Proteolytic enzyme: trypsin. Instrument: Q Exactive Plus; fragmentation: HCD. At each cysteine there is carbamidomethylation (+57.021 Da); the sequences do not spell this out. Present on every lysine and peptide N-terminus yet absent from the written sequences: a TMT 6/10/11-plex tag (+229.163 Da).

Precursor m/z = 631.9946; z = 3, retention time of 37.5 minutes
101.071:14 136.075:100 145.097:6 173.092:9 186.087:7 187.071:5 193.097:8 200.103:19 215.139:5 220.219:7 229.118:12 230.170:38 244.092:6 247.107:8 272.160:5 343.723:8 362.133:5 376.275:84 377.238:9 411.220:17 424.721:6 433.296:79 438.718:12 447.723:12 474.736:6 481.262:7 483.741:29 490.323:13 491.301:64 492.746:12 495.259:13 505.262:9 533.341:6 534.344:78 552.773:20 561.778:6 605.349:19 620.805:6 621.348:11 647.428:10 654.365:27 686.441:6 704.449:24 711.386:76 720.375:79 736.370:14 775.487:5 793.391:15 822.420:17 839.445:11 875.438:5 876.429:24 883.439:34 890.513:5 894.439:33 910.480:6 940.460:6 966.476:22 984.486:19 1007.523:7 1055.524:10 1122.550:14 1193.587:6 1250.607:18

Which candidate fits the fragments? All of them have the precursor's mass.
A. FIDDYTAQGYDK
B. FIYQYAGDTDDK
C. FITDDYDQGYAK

A, which is FIDDYTAQGYDK. b and y ions matched in the spectrum: 13 for A, 5 for B and 5 for C.

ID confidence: 99%
Ions assigned:
101.071  imm. Q
136.075  imm. Y
145.097  int TA-CO
173.092  int TA
186.087  int QG
200.103  int AQ
229.118  int ID
230.170  whole tag
376.275  y1
377.238  b1
411.220  y5-H2O++
490.323  b2
491.301  y2
605.349  b3
654.365  y3
711.386  y4
720.375  b4
822.420  y5-NH3
839.445  y5
883.439  b5
910.480  y6
966.476  b6-H2O
984.486  b6
1055.524  b7